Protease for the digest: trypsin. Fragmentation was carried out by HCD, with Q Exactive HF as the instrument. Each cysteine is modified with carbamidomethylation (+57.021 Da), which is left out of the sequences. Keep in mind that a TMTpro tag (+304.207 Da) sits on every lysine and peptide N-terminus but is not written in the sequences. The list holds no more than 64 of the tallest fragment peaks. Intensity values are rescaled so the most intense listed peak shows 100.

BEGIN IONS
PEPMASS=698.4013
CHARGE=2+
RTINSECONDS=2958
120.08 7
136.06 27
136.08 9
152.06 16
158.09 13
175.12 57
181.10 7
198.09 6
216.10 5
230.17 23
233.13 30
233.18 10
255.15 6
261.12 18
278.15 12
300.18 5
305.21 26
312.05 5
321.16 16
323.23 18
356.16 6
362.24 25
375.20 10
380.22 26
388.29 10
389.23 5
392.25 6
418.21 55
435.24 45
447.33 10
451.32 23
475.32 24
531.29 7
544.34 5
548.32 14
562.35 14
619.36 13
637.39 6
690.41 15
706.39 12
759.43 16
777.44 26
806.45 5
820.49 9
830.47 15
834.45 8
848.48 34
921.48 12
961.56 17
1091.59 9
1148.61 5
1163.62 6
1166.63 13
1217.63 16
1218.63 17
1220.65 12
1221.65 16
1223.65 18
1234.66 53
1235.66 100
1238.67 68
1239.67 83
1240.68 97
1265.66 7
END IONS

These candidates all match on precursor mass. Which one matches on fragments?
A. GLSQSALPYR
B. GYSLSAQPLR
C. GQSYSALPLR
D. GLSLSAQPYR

The answer is A. Totals of matched b and y ions: 14 for A, 2 for B, 2 for C and 8 for D.

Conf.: 0.99
Fragment annotation: {"175.12": "y1+", "418.21": "y3-NH3+", "435.24": "y3+", "848.48": "b6+", "305.21": "intact tag", "777.44": "b5+", "362.24": "b1+", "475.32": "b2+", "961.56": "b7+", "321.16": "y2-NH3+", "759.43": "b5-H2O+", "830.47": "b6-H2O+", "690.41": "b4+", "562.35": "b3+", "548.32": "y4+", "158.09": "y1-NH3+", "619.36": "y5+", "706.39": "y6+", "921.48": "y8+", "447.33": "a2+", "136.08": "immonium Y", "820.49": "a6+", "834.45": "y7+", "531.29": "y4-NH3+", "544.34": "b3-H2O+"}